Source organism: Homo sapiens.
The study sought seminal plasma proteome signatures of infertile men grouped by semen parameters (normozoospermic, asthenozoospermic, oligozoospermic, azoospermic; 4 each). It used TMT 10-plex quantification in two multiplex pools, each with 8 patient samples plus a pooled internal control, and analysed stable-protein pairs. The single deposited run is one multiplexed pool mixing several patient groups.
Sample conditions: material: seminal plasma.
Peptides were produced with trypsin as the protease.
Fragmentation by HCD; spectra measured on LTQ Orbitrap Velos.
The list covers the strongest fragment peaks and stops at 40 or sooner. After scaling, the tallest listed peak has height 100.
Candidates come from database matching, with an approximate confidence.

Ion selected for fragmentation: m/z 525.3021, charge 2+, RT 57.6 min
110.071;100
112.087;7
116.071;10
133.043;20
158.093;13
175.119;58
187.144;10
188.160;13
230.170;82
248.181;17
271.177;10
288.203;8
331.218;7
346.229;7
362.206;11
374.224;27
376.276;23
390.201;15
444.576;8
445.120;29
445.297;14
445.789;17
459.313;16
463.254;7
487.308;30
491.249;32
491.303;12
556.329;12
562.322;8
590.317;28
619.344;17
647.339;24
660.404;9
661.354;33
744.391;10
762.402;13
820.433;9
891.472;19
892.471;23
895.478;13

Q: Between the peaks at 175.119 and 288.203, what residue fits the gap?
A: They sit 113.084 apart, and that matches leucine or isoleucine (L/I) (residue mass 113.084).

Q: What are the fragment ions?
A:
* 175.119 = y1 +R
* 288.203 = y2 +L
* 660.404 = y6
* 390.201 = b1 +[TMT6plex]-C[Carbamidomethyl]
* 491.249 = b2 +T
* 590.317 = b3 +V
* 661.354 = b4 +A
* 762.402 = b5 +T
* 158.093 = y1-17
* 271.177 = y2-17
* 744.391 = b5-18
* 362.206 = a1
* 463.254 = a2
* 562.322 = a3
* 112.087 = R-17 immonium
* 133.043 = C(cam) immonium
* 230.170 = cleaved tag

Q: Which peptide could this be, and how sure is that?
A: [TMT6plex]-C[Carbamidomethyl]TVATLR
ID confidence: firm

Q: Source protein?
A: Albumin (ALB, P02768), residues 99 to 105.